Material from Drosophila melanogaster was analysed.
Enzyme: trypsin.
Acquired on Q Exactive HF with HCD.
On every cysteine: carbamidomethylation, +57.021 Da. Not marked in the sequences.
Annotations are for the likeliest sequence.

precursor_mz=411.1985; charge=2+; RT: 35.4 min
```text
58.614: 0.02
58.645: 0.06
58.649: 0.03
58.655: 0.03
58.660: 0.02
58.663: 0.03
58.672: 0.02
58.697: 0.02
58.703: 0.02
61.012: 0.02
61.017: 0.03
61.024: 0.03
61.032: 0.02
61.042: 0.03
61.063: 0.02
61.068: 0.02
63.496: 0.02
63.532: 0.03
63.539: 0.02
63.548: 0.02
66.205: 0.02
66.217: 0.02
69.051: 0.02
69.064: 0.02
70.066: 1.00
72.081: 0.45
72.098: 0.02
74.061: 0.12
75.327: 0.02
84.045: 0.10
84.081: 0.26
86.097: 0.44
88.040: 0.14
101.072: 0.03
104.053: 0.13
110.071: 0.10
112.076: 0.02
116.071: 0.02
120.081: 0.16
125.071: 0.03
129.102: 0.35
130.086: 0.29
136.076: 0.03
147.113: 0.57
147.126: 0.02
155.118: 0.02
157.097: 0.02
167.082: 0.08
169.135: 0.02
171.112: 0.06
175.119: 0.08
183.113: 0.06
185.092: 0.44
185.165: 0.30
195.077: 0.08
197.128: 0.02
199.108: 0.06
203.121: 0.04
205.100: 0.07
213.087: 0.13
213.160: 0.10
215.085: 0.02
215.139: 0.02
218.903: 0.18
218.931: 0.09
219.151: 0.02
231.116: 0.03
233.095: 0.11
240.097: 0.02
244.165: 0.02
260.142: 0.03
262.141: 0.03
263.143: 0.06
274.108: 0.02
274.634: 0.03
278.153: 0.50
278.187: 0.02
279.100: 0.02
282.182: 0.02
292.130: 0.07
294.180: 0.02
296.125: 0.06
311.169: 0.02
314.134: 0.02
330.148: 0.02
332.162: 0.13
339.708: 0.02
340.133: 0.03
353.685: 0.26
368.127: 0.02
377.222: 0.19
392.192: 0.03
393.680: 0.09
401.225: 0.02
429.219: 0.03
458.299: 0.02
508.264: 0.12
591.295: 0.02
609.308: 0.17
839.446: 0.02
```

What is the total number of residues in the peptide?
A total of 7 residues.

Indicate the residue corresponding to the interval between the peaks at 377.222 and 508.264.
Here the gap is 131.042, a match for methionine (M) with its residue mass of 131.040.

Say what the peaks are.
[(147.113, "y_1 +K"), (278.153, "y_2 +M"), (377.222, "y_3 +V"), (508.264, "y_4 +M"), (609.308, "y_5 +T"), (353.685, "y_6^2+ +P"), (213.087, "b_2 +DP"), (314.134, "b_3 +T"), (129.102, "y_1-H2O"), (130.086, "y_1-NH3"), (260.142, "y_2-H2O"), (591.295, "y_5-H2O"), (195.077, "b_2-H2O"), (296.125, "b_3-H2O"), (88.040, "a_1"), (185.092, "a_2"), (171.112, "PT-CO internal"), (199.108, "PT internal"), (203.121, "MV-CO internal"), (205.100, "TM-CO internal"), (215.085, "TM-H2O internal"), (231.116, "MV internal"), (233.095, "TM internal"), (330.148, "PTM internal"), (332.162, "TMV internal"), (429.219, "PTMV internal"), (70.066, "P immonium"), (72.081, "V immonium"), (74.061, "T immonium"), (84.081, "K-NH3 immonium"), (104.053, "M immonium")]

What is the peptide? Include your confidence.
DPTMVMK
Certainty: 99%

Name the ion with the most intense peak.
The ion at m/z 70.066 is P immonium, corresponding to the immonium ion of proline.